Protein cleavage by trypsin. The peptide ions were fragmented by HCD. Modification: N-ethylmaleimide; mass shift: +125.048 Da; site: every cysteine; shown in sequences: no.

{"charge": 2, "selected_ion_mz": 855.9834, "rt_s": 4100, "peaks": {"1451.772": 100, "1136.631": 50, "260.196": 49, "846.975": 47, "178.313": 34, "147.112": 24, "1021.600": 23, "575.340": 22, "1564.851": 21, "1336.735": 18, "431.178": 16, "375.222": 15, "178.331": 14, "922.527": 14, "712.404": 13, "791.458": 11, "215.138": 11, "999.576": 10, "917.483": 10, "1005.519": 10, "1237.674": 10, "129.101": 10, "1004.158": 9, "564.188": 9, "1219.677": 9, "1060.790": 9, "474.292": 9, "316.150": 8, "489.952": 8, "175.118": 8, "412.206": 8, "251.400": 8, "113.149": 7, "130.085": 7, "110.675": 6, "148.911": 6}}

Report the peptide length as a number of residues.
Its length is 15 residues.

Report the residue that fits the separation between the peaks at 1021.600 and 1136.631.
The residue matching the gap of 115.031 is aspartate (D), residue mass 115.027.

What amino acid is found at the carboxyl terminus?
Lysine, K.

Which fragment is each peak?
129.101: y1-H2O, 130.085: y1-NH3, 147.112: y1, 215.138: a2, 260.196: y2, 316.150: internal VDT, 375.222: y3, 431.178: internal DTVD, 474.292: y4, 575.340: y5, 712.404: b6, 791.458: y14(2+), 846.975: prec-H2O(2+), 922.527: b8, 999.576: y9, 1021.600: b9, 1136.631: b10, 1219.677: b11-H2O, 1237.674: b11, 1336.735: b12, 1451.772: b13, 1564.851: b14

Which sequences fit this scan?
EIALREPLVDTVDLK
Est. probability: 99%

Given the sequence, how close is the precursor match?
Taking 855.9855 as the calculated m/z, the error equals -2.4 ppm.

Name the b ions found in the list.
b6, b8, b9, b10, b11, b12, b13 and b14.